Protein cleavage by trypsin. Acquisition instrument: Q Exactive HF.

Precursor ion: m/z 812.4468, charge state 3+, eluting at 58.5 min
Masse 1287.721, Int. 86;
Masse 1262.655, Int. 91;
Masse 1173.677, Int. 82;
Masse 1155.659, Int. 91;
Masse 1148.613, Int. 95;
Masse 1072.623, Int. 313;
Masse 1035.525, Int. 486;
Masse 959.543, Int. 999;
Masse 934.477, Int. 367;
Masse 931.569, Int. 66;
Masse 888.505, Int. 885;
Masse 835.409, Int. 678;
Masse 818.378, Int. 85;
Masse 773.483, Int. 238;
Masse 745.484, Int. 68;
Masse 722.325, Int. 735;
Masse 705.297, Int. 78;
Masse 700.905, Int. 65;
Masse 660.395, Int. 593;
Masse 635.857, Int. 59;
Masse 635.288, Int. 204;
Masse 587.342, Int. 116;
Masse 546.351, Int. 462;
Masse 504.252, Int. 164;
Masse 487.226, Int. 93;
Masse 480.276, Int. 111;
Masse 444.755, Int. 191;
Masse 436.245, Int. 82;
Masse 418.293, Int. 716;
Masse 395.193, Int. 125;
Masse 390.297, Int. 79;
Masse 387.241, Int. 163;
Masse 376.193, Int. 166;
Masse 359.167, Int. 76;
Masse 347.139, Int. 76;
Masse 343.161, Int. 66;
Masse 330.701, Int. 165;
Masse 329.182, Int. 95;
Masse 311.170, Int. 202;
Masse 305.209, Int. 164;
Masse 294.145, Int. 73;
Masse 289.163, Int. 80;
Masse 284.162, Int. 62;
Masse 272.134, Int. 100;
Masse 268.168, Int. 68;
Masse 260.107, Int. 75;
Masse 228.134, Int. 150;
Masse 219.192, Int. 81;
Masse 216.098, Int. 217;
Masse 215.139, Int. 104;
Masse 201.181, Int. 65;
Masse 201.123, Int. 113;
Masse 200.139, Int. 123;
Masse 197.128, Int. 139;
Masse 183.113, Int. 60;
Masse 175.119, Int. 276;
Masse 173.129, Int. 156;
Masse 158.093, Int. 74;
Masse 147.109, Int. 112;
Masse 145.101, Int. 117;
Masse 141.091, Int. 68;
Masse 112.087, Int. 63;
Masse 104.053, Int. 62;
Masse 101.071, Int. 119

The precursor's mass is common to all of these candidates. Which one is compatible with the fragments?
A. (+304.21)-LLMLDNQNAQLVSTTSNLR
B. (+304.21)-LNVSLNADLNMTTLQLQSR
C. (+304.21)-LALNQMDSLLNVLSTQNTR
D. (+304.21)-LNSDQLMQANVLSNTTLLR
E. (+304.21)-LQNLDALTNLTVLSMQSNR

E - (+304.21)-LQNLDALTNLTVLSMQSNR.

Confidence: firm, 99%
Interpreted peaks:
| m/z | ion |
|---|---|
| 175.12 | y1 |
| 289.16 | y2 |
| 376.19 | y3 |
| 504.25 | y4 |
| 635.29 | y5 |
| 722.33 | y6 |
| 835.41 | y7 |
| 934.48 | y8 |
| 1035.53 | y9 |
| 1148.61 | y10 |
| 1262.66 | y11 |
| 418.29 | b1 |
| 546.35 | b2 |
| 660.40 | b3 |
| 773.48 | b4 |
| 888.51 | b5 |
| 959.54 | b6 |
| 1072.62 | b7 |
| 1173.68 | b8 |
| 1287.72 | b9 |
| 158.09 | y1-17 |
| 272.13 | y2-17 |
| 359.17 | y3-17 |
| 487.23 | y4-17 |
| 705.30 | y6-17 |
| 818.38 | y7-17 |
| 1155.66 | b8-18 |
| 390.30 | a1 |
| 745.48 | a4 |
| 173.13 | internal TV-28 |
| 183.11 | internal TV-18 |
| 197.13 | internal LT-18 |
| 200.14 | internal NL-28 |
| 201.12 | internal TV |
| 215.14 | internal LT |
| 216.10 | internal TN |
| 228.13 | internal NL |
| 260.11 | internal MQ |
| 311.17 | internal LTN-18 |
| 329.18 | internal LTN |
| 343.16 | internal NLD |
| 347.14 | internal SMQ |
| 101.07 | immonium Q |
| 104.05 | immonium M |
| 112.09 | immonium R-17 |